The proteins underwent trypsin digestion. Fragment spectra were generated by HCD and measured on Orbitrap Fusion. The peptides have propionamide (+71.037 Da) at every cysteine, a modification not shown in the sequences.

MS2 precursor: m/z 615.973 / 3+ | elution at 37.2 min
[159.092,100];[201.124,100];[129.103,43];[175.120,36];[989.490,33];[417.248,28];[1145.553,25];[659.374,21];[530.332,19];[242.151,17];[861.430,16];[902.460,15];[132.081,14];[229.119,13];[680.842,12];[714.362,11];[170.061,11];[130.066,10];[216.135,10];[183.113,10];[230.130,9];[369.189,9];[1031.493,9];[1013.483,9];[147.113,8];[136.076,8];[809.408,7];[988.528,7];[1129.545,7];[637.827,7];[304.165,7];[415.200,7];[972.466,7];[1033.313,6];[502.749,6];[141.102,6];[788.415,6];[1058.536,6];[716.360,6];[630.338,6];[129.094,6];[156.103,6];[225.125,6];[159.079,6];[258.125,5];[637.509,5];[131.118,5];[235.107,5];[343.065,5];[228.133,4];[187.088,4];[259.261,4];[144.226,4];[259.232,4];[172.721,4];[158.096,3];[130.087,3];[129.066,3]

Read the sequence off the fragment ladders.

The precursor ion at m/z 615.973 carries charge 3+, so its neutral mass is 1844.897 Da.

Start at 19.018 (water plus a proton) and follow the y series from the C-terminus:
y1 175.120: +156.102 = R
y2 304.165: +129.045 = E
y3 417.248: +113.083 = L/I
y4 530.332: +113.084 = L/I
y5 659.374: +129.042 = E
y6 788.415: +129.041 = E
y7 902.460: +114.045 = N
y8 1031.493: +129.033 = E
y9 1145.553: +114.060 = N
Mass difference, last y ion to MH+: 700.35 = a gap (residues unknown)

Reading the b ions from the N-terminus, with a proton (1.007) as the start:
b2 229.119: +228.112 = tentatively D + L/I, or E + V, or M + P, order unknown
b3 415.200: +186.081 = W

Given the precursor mass, the b ion at 415.200 and the y ion at 1145.553 break bonds that are 286.16 apart: a gap (residues unknown)

Putting the steps together: [gap 228.112]W[gap 286.16]NENEELLER. This is not a full sequence. Any L could be I.

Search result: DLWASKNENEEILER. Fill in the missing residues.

The gap of 228.112 is DL, calculated 228.111.
The gap of 286.16 is ASK, calculated 286.164.
Calculated mass 1844.890 Da; observed 1844.897 Da.

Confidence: 0.99
Peak assignments:
| m/z | ion |
|---|---|
| 175.120 | y1 |
| 304.165 | y2 |
| 417.248 | y3 |
| 530.332 | y4 |
| 659.374 | y5 |
| 788.415 | y6 |
| 902.460 | y7 |
| 1031.493 | y8 |
| 1145.553 | y9 |
| 680.842 | y11++ |
| 716.360 | y12++ |
| 809.408 | y13++ |
| 229.119 | b2 |
| 415.200 | b3 |
| 1013.483 | y8-H2O |
| 201.124 | a2 |
| 159.079 | internal-AS |
| 216.135 | internal-SK |
| 230.130 | internal-WA-CO |
| 258.125 | internal-WA |
| 159.092 | W immonium |